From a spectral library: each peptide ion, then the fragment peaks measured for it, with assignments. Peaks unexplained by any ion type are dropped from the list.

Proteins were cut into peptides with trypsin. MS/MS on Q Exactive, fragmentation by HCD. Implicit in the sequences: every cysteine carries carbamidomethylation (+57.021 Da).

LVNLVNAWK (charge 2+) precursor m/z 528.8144
mz:84.081 int:6 = imm. K-NH3
mz:86.097 int:100 = imm. L/I
mz:87.056 int:4 = imm. N
mz:129.102 int:8 = y1-H2O+
mz:130.086 int:3 = y1-NH3+
mz:147.113 int:8 = y1+
mz:159.091 int:7 = imm. W
mz:185.165 int:79 = a2+
mz:186.087 int:1 = internal NA
mz:186.124 int:1 = internal VN-CO
mz:200.139 int:8 = internal NL-CO
mz:213.160 int:20 = b2+
mz:214.118 int:7 = internal VN
mz:228.134 int:7 = internal NL
mz:285.155 int:4 = internal VNA
mz:310.175 int:1 = b3-NH3+
mz:316.165 int:1 = y2-NH3+
mz:327.202 int:17 = b3+
mz:333.192 int:11 = y2+
mz:372.167 int:3 = internal NAW
mz:398.240 int:2 = internal LVNA
mz:404.229 int:6 = y3+
mz:441.245 int:2 = internal NLVN
mz:501.246 int:2 = y4-NH3+
mz:518.272 int:12 = y4+
mz:617.340 int:11 = y5+
mz:730.424 int:6 = y6+
mz:827.439 int:4 = y7-NH3+
mz:844.467 int:26 = y7+
mz:943.536 int:4 = y8+
Confidence in the match: confident, 99%

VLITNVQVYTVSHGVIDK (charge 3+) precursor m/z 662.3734
mz:147.112 int:13 = y1+
mz:185.165 int:100 = a2+
mz:186.123 int:15 = internal NV-CO
mz:187.144 int:8 = internal IT-CO
mz:198.087 int:5 = internal TN-H2O
mz:199.180 int:24 = internal LI-CO
mz:200.139 int:9 = internal VQ-CO
mz:213.159 int:78 = b2+
mz:214.118 int:8 = internal NV
mz:215.138 int:11 = internal IT
mz:216.097 int:46 = internal TN
mz:225.097 int:5 = internal SH
mz:227.175 int:10 = internal LI
mz:228.134 int:20 = internal VQ
mz:262.139 int:19 = y2+
mz:311.170 int:15 = internal ITN-H2O
mz:315.165 int:24 = internal TNV
mz:327.202 int:5 = internal VQV
mz:329.181 int:16 = internal ITN
mz:342.176 int:12 = internal NVQ
mz:375.223 int:13 = y3+
mz:428.249 int:11 = internal ITNV
mz:443.224 int:12 = internal TNVQ
mz:531.314 int:16 = y5+
mz:664.351 int:6 = y12-H2O++
mz:664.846 int:10 = y12-NH3++
mz:668.370 int:14 = y6+
mz:673.358 int:6 = y12++
mz:722.892 int:6 = y13++
mz:755.403 int:32 = y7+
mz:779.911 int:5 = y14++
mz:830.439 int:9 = y15++
mz:854.471 int:15 = y8+
mz:955.522 int:29 = y9+
mz:1100.572 int:6 = y10-H2O+
mz:1118.583 int:58 = y10+
mz:1217.651 int:33 = y11+
mz:1328.686 int:11 = y12-NH3+
mz:1345.711 int:19 = y12+
Confidence in the match: confident, 99%

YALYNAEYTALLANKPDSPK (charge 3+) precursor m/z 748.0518
mz:157.133 int:10 = internal AL-CO
mz:158.092 int:4 = internal NA-CO
mz:173.092 int:4 = internal TA
mz:185.128 int:9 = internal AL
mz:186.087 int:17 = internal NA
mz:201.087 int:5 = internal AE
mz:207.112 int:86 = a2+
mz:226.154 int:4 = y2-H2O+
mz:235.107 int:100 = b2+
mz:244.165 int:21 = y2+
mz:247.107 int:5 = internal YT-H2O
mz:249.159 int:20 = internal LY-CO
mz:265.118 int:7 = internal YT
mz:268.165 int:5 = internal TAL-H2O
mz:277.154 int:10 = internal LY
mz:278.113 int:21 = internal YN
mz:286.175 int:6 = internal TAL
mz:315.129 int:15 = internal NAE
mz:331.197 int:20 = y3+
mz:348.191 int:26 = b3+
mz:349.150 int:13 = internal YNA
mz:391.197 int:8 = internal LYN
mz:462.233 int:5 = internal ALYN
mz:478.192 int:9 = internal YNAE
mz:525.265 int:5 = y5-H2O+
mz:543.277 int:46 = y5+
mz:627.856 int:5 = y12++
mz:671.371 int:10 = y6+
mz:709.386 int:7 = y13++
mz:773.908 int:6 = y14++
mz:774.409 int:7 = y14++ isotope
mz:785.414 int:17 = y7+
mz:809.426 int:9 = y15++
mz:856.451 int:41 = y8+
mz:866.448 int:12 = y16++
mz:947.979 int:9 = y17++
mz:948.480 int:15 = y17++ isotope
mz:969.535 int:36 = y9+
mz:1004.525 int:4 = y18++
mz:1005.024 int:6 = y18++ isotope
mz:1082.619 int:23 = y10+
mz:1153.656 int:21 = y11+
mz:1254.704 int:21 = y12+
mz:1417.766 int:14 = y13+
mz:1546.810 int:5 = y14+
mz:1547.818 int:6 = y14+ isotope
Confidence in the match: confident, 99%

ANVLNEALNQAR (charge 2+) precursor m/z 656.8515
mz:158.092 int:4 = a2+
mz:169.060 int:13 = b2-NH3+
mz:175.119 int:10 = y1+
mz:185.164 int:5 = internal VL-CO
mz:186.087 int:100 = b2+
mz:186.123 int:5 = internal NV-CO
mz:213.159 int:3 = internal VL
mz:214.118 int:3 = internal NV
mz:226.082 int:1 = internal NE-H2O
mz:228.134 int:4 = internal LN
mz:243.108 int:2 = internal NQ
mz:244.092 int:4 = internal NE
mz:246.156 int:5 = y2+
mz:257.160 int:7 = a3+
mz:268.128 int:2 = b3-NH3+
mz:285.155 int:42 = b3+
mz:297.119 int:1 = internal NEA-H2O
mz:315.129 int:3 = internal NEA
mz:327.202 int:3 = internal NVL
mz:370.243 int:1 = a4+
mz:374.214 int:4 = y3+
mz:381.211 int:1 = b4-NH3+
mz:398.238 int:2 = b4+
mz:428.214 int:1 = internal LNEA
mz:471.230 int:2 = y4-NH3+
mz:488.256 int:13 = y4+
mz:495.255 int:2 = b5-NH3+
mz:601.340 int:15 = y5+
mz:624.297 int:1 = b6-NH3+
mz:641.326 int:1 = b6+
mz:672.377 int:27 = y6+
mz:783.409 int:2 = y7-H2O+
mz:801.419 int:18 = y7+
mz:897.452 int:1 = y8-H2O+
mz:898.436 int:6 = y8-NH3+
mz:915.462 int:49 = y8+
mz:1011.520 int:4 = y9-NH3+
mz:1028.546 int:30 = y9+
mz:1127.613 int:4 = y10+
Confidence in the match: confident, 99%

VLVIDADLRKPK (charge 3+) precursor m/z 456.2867
mz:129.102 int:23 = y1-H2O+
mz:130.086 int:7 = y1-NH3+
mz:147.113 int:11 = y1+
mz:159.076 int:3 = internal DA-CO
mz:185.165 int:100 = a2+
mz:187.071 int:3 = internal DA
mz:201.123 int:6 = internal ID-CO
mz:213.160 int:42 = b2+
mz:226.154 int:3 = y2-H2O+
mz:229.118 int:5 = internal ID
mz:244.165 int:9 = y2+
mz:300.155 int:3 = internal IDA
mz:321.226 int:7 = y5++
mz:328.186 int:4 = internal VID
mz:398.287 int:3 = internal LRK
mz:414.258 int:11 = y7++
mz:462.765 int:3 = y8-H2O++
mz:471.772 int:11 = y8++
mz:519.308 int:4 = y9-H2O++
mz:528.314 int:21 = y9++
mz:568.843 int:4 = y10-H2O++
mz:577.848 int:26 = y10++
mz:634.390 int:6 = y11++
mz:641.445 int:11 = y5+
mz:756.473 int:5 = y6+
mz:827.509 int:6 = y7+
mz:924.524 int:3 = y8-H2O+
mz:942.536 int:22 = y8+
mz:1055.621 int:5 = y9+
Confidence in the match: confident, 99%